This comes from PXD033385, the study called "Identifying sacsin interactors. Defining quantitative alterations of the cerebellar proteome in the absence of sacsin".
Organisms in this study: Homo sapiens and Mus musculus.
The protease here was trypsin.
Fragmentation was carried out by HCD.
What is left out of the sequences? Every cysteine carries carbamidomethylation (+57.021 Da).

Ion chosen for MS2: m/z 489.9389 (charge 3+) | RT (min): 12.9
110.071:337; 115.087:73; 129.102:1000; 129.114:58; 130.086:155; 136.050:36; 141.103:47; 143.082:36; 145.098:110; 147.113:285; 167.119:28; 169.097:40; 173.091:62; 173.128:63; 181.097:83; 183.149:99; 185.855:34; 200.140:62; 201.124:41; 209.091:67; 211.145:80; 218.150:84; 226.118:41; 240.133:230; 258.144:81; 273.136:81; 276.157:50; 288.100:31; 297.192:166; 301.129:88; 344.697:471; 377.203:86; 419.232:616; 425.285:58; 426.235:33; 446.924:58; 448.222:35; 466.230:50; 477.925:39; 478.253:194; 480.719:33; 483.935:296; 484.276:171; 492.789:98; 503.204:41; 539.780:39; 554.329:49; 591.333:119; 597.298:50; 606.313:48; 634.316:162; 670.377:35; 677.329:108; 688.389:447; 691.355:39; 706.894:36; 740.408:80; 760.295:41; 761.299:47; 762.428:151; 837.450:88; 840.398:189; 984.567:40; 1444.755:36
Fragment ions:
- y1 +K, 147.11
- y2 +E, 276.16
- y3 +T, 377.20
- y4 +T, 478.25
- y5 +L, 591.33
- y6 +P, 688.39
- y6 2+, 344.70
- y9 +PAK, 984.57
- y9 2+, 492.79
- y12 3+ +PEK, 446.92
- y1-H2O, 129.10
- y1-NH3, 130.09
- y2-H2O, 258.14
- y6-H2O, 670.38
- y9-NH3 2+, 484.28
- b2-H2O, 209.09
- b4-H2O, 466.23
- b6-H2O, 634.32
- p-H2O 3+, 483.94
- internal KPA, 297.19
- internal KPAK, 425.29
- internal EKPA, 426.24
Best match: EPEKPAKPLTTEK [99%]
Explained intensity: 53%
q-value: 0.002
Protein's organism: Mus musculus